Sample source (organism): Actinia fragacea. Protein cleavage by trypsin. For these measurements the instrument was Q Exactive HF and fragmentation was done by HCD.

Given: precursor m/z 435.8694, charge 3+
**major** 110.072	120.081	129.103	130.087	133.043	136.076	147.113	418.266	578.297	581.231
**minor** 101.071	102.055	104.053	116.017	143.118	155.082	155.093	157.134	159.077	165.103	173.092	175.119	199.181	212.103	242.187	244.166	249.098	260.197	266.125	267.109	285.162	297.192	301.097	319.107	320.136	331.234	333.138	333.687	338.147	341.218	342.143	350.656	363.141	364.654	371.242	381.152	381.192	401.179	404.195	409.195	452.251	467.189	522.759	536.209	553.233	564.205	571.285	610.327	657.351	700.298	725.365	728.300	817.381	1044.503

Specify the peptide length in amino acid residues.
11 amino acid residues.

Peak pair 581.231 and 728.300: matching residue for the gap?
The residue mass of phenylalanine (F) is 147.068, which matches the gap of 147.069.

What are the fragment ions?
147.11 y1, 260.20 y2, 331.23 y3, 418.27 y4, 578.30 y5, 725.37 y6, 338.15 b3, 467.19 b4, 581.23 b5, 728.30 b6, 364.65 b6^2+, 129.10 y1-H2O, 130.09 y1-NH3, 242.19 y2-H2O, 320.14 b3-H2O, 564.21 b5-NH3, 173.09 a2, 553.23 a5, 159.08 internal SA, 249.10 internal EH-H2O, 267.11 internal EH, 301.10 internal C(cam)SA-H2O, 319.11 internal C(cam)SA, 363.14 internal HEN-H2O, 381.15 internal HEN, 102.06 Imm-E, 110.07 Imm-H, 120.08 Imm-F, 133.04 Imm-C(cam)

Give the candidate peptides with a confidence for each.
AEHENFC(cam)SAIK
Assignment confidence: 0.99

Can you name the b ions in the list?
b3, b4, b5 and b6.

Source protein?
Myotrophin-like (LOC116294760, A0A6P8HS28, Actinia tenebrosa), residues 9 to 19.

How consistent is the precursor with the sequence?
The error is +3.4 ppm relative to the theoretical m/z of 435.8679.